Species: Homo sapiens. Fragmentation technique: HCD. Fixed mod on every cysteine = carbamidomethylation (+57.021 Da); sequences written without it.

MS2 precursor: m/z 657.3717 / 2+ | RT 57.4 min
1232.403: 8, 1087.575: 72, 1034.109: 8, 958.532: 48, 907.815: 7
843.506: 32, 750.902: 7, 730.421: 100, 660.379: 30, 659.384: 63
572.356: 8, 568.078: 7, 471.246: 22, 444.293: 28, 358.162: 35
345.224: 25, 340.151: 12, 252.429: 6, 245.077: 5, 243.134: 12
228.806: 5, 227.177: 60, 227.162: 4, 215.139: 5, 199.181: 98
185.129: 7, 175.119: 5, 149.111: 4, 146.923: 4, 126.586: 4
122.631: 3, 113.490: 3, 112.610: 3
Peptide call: LLEDLASQVGLR
Estimated confidence: 90%
Mods: none
Calculated monoisotopic mass: 1312.7351 Da
Precursor mass error: -4.7 ppm
Protein match: DDRGK domain-containing protein 1 (DDRGK1, Q96HY6)
Residues: 230-241
Measured neutral mass: 1312.729 Da
Order not shown by the fragments: G10-L11
Peaks accounted for:
175.119	y1
185.129	internal LA
199.181	a2
215.139	internal LE-CO
227.177	b2
243.134	internal LE
245.077	internal ED
340.151	internal LED-H2O
345.224	y3
358.162	internal LED
444.293	y4
471.246	b4
572.356	y5
659.384	y6
730.421	y7
843.506	y8
958.532	y9
1087.575	y10